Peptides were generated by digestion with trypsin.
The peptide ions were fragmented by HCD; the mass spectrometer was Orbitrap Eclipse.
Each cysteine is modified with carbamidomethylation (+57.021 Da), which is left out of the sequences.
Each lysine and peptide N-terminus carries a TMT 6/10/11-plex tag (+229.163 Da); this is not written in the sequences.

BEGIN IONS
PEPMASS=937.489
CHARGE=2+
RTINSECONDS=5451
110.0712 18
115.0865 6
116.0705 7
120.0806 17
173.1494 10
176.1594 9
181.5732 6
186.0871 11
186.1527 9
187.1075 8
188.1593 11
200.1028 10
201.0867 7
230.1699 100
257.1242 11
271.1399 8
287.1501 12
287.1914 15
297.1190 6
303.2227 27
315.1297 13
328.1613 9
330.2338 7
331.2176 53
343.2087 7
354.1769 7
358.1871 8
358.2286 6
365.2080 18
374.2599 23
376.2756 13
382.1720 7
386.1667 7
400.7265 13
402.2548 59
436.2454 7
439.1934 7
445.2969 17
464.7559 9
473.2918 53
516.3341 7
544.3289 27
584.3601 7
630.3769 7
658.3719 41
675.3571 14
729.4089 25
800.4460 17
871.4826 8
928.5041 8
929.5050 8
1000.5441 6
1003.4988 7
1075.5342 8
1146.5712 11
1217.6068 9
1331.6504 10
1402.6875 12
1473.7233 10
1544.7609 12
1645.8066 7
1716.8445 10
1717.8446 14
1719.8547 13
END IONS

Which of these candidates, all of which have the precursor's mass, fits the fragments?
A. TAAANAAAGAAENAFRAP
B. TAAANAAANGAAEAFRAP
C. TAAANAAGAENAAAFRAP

Choose A, TAAANAAAGAAENAFRAP. Ion types: b and y; matched: 14 for A, 12 for B and 11 for C.

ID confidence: 99%
Annotated peaks: [(230.17, "intact tag"), (402.25, "b2+"), (331.22, "b1+"), (473.29, "b3+"), (658.37, "b5+"), (303.22, "a1+"), (544.33, "b4+"), (729.41, "b6+"), (374.26, "a2+"), (800.45, "b7+"), (120.08, "immonium F"), (445.30, "a3+"), (675.36, "y6+"), (315.13, "internal AEN"), (257.12, "internal AAN"), (186.09, "internal AN"), (200.10, "internal AAG"), (328.16, "internal AAAN"), (929.51, "b9+ 13C"), (187.11, "y2+"), (871.48, "b8+"), (928.50, "b9+"), (271.14, "internal AAAG"), (116.07, "y1+"), (630.38, "a5+"), (201.09, "internal AE"), (516.33, "a4+"), (1003.50, "y10+"), (343.21, "y3+"), (386.17, "internal AAEN"), (297.12, "internal AEN-H2O")]